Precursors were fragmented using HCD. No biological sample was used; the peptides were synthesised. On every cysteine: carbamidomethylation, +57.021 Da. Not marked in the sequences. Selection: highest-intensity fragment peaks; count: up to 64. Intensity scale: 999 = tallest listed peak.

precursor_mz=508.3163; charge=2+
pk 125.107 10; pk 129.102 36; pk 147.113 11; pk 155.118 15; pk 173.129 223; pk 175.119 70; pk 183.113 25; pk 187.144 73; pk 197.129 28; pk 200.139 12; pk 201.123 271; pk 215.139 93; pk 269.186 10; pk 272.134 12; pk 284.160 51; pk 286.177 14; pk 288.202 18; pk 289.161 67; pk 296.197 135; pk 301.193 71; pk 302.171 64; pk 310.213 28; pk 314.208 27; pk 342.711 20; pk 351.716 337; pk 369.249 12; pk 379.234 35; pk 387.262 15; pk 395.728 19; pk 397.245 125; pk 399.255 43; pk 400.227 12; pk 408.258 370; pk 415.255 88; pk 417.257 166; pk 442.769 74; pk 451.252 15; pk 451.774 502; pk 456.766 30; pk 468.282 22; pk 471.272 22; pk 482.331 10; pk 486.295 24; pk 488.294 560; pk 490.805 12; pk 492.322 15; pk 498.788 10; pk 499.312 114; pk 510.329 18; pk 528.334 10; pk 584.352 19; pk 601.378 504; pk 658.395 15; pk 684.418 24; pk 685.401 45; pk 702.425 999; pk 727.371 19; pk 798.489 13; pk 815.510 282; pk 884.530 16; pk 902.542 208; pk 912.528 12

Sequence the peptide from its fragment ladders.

Given a precursor m/z of 508.3163 and a charge of 2+, the neutral mass equals 1014.618 Da.

y series (read from the C-terminus; start 19.018, water plus a proton):
y1 175.119: +156.101 = R
y2 289.161: +114.042 = N
y3 417.257: +128.096 = K
y4 488.294: +71.037 = A
y5 601.378: +113.084 = L/I
y6 702.425: +101.047 = T
y7 815.510: +113.085 = L/I
y8 902.542: +87.032 = S
Subtract the last y ion from the whole peptide (MH+): 113.08 = L/I

b fragments, read from the N-terminus, starting with one proton (1.007):
b2 201.123: +200.116 = perhaps L/I + S, or T + V (order unknown)
b3 314.208: +113.085 = L/I
b4 415.255: +101.047 = T
b5 528.334: +113.079 = L/I

So the match is LSITLAKNR, and its mass works out to 1014.619 Da. Telling L from I takes more than these masses.

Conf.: 0.99
Marked peaks: 173.129 a2+; 175.119 y1+; 183.113 b2-H2O+; 187.144 internal-IT-CO; 197.129 internal-IT-H2O; 200.139 internal-AK; 201.123 b2+; 215.139 internal-IT; 272.134 y2-NH3+; 284.160 internal-SIT-H2O; 286.177 internal-TLA; 289.161 y2+; 296.197 b3-H2O+; 301.193 y5++; 302.171 internal-SIT; 314.208 b3+; 342.711 y6-H2O++; 351.716 y6++; 387.262 a4+; 397.245 b4-H2O+; 399.255 y7-H2O++; 400.227 y3-NH3+; 408.258 y7++; 415.255 b4+; 417.257 y3+; 442.769 y8-H2O++; 451.774 y8++; 471.272 y4-NH3+; 488.294 y4+; 499.312 precursor-H2O++; 510.329 b5-H2O+; 528.334 b5+; 584.352 y5-NH3+; 601.378 y5+; 684.418 y6-H2O+; 685.401 y6-NH3+; 702.425 y6+; 798.489 y7-NH3+; 815.510 y7+; 884.530 y8-H2O+; 902.542 y8+